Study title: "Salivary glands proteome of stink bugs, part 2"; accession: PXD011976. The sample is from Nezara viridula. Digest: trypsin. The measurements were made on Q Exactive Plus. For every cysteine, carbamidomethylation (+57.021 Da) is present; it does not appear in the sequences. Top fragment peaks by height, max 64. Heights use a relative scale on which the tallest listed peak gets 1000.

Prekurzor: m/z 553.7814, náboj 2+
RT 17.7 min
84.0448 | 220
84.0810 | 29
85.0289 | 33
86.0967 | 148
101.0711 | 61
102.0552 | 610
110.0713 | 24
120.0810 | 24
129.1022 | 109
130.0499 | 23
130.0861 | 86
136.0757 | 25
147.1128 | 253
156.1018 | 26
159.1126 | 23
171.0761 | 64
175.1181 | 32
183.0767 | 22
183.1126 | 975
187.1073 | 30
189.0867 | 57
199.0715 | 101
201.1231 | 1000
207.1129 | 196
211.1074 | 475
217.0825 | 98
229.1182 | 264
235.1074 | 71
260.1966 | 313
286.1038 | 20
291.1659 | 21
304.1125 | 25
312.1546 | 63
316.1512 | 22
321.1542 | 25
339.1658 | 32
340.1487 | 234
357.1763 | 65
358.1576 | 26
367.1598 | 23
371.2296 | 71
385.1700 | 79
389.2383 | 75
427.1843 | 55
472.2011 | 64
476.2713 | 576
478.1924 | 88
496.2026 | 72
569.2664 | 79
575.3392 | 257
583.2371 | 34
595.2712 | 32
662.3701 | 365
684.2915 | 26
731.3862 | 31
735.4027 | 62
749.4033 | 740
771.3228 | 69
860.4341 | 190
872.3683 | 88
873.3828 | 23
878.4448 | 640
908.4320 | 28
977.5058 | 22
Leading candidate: EVESSVSEIK
Chance of being right: 99%
Runners-up: none
Chemical formula: C46H79N11O20; Calculated monoisotopic mass: 1105.5503 Da; Mass error: -1.8 ppm; Matched intensity: 74%; Measured neutral mass: 1105.548 Da; Order not shown by the fragments: none
Ion assignments:
84.0448 | 220 [E-H2O immonium]
84.0810 | 29 [K-NH3 immonium]
85.0289 | 33 [unassigned]
86.0967 | 148 [L/I immonium]
101.0711 | 61 [unassigned]
102.0552 | 610 [a(1)]
110.0713 | 24 [unassigned]
120.0810 | 24 [unassigned]
129.1022 | 109 [y(1)-H2O]
130.0499 | 23 [unassigned]
130.0861 | 86 [y(1)-NH3]
136.0757 | 25 [unassigned]
147.1128 | 253 [y(1)]
156.1018 | 26 [unassigned]
159.1126 | 23 [internal SV-CO]
171.0761 | 64 [unassigned]
175.1181 | 32 [unassigned]
183.0767 | 22 [unassigned]
183.1126 | 975 [unassigned]
187.1073 | 30 [internal SV]
189.0867 | 57 [internal ES-CO]
199.0715 | 101 [internal ES-H2O]
201.1231 | 1000 [a(2)]
207.1129 | 196 [unassigned]
211.1074 | 475 [b(2)-H2O]
217.0825 | 98 [internal ES]
229.1182 | 264 [b(2)]
235.1074 | 71 [unassigned]
260.1966 | 313 [y(2)]
286.1038 | 20 [internal ESS-H2O]
291.1659 | 21 [unassigned]
304.1125 | 25 [internal ESS]
312.1546 | 63 [unassigned]
316.1512 | 22 [internal VES]
321.1542 | 25 [unassigned]
339.1658 | 32 [unassigned]
340.1487 | 234 [b(3)-H2O]
357.1763 | 65 [unassigned]
358.1576 | 26 [b(3)]
367.1598 | 23 [unassigned]
371.2296 | 71 [y(3)-H2O]
385.1700 | 79 [unassigned]
389.2383 | 75 [y(3)]
427.1843 | 55 [b(4)-H2O]
472.2011 | 64 [unassigned]
476.2713 | 576 [y(4)]
478.1924 | 88 [unassigned]
496.2026 | 72 [unassigned]
569.2664 | 79 [unassigned]
575.3392 | 257 [y(5)]
583.2371 | 34 [unassigned]
595.2712 | 32 [unassigned]
662.3701 | 365 [y(6)]
684.2915 | 26 [unassigned]
731.3862 | 31 [y(7)-H2O]
735.4027 | 62 [unassigned]
749.4033 | 740 [y(7)]
771.3228 | 69 [unassigned]
860.4341 | 190 [y(8)-H2O]
872.3683 | 88 [unassigned]
873.3828 | 23 [unassigned]
878.4448 | 640 [y(8)]
908.4320 | 28 [unassigned]
977.5058 | 22 [y(9)]
Further peaks fit a co-eluting peptide: SFTSDYSSGR, charge 2, m/z 553.74; its peaks: y(1) = 175.1181 | b(2) = 235.1074 | y(5) = 569.2664 | y(6) = 684.2915 | y(7) = 771.3228 | y(8) = 872.3683